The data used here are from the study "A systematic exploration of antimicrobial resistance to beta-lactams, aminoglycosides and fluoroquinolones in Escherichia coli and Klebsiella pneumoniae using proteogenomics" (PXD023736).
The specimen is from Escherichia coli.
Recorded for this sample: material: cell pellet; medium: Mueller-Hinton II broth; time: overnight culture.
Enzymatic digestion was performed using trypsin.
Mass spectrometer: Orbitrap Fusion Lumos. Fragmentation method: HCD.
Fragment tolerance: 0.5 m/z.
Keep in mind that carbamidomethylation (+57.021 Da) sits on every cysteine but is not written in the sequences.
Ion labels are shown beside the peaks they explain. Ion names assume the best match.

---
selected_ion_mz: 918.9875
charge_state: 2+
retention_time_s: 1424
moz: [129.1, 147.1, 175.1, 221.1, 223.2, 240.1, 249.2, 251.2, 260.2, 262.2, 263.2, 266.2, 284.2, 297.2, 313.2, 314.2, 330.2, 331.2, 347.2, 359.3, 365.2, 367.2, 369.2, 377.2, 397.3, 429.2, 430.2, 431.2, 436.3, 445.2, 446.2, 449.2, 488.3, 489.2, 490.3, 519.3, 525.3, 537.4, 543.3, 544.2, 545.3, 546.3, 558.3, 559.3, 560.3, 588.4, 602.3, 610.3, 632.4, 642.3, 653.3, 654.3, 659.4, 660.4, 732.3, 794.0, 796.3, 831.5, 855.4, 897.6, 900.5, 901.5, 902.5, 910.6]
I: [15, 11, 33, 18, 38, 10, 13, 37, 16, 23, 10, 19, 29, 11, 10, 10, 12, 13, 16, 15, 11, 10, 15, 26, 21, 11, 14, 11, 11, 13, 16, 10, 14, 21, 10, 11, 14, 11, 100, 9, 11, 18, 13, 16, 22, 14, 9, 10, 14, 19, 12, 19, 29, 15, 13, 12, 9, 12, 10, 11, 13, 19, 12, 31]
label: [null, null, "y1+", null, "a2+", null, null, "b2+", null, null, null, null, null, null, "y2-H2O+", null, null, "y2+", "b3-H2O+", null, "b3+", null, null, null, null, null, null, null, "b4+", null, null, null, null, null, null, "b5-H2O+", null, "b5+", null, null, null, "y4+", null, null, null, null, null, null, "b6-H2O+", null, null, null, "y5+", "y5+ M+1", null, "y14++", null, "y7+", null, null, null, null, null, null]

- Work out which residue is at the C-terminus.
  That is arginine (R).

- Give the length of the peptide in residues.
  16 residues long.

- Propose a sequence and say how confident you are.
  #1 HLNATIINEGDINTRR, probability 99%

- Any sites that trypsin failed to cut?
  The sequence shows 1: after R15.

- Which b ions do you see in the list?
  b2, b3, b4 and b5.